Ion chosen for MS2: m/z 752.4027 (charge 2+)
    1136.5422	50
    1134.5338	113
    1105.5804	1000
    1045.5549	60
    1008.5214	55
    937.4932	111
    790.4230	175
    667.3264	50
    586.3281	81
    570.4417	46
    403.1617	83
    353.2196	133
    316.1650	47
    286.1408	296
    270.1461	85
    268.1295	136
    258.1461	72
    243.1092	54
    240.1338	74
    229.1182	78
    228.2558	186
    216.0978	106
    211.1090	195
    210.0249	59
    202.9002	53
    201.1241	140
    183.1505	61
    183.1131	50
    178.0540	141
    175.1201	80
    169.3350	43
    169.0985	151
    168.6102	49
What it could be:
#1 EVGIPAFGFSPINR | 99%
Modifications: none
Chemical formula: C70H106N18O19
Calculated monoisotopic mass: 1502.7882 Da
Intensity explained: 64%
Cleavages seen: 8 of 13
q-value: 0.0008
Source protein: N-acyl-aliphatic-L-amino acid amidohydrolase (DBV15_03638, A0A4V3S9T5)
Observed mass: 1502.791 Da
Interpreted peaks: 175.1201 y_1+, 586.3281 y_5+, 790.4230 y_7+, 937.4932 y_8+, 1008.5214 y_9+, 1105.5804 y_10+, 229.1182 b_2+, 286.1408 b_3+, 211.1090 b_2-H2O+, 268.1295 b_3-H2O+, 201.1241 a_2+, 258.1461 a_3+, 169.0985 int(PA), 316.1650 int(PAF)

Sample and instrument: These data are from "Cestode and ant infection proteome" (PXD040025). The sample was obtained from Temnothorax nylanderi. Cleavage enzyme: trypsin. Setup: Q Exactive HF, HCD.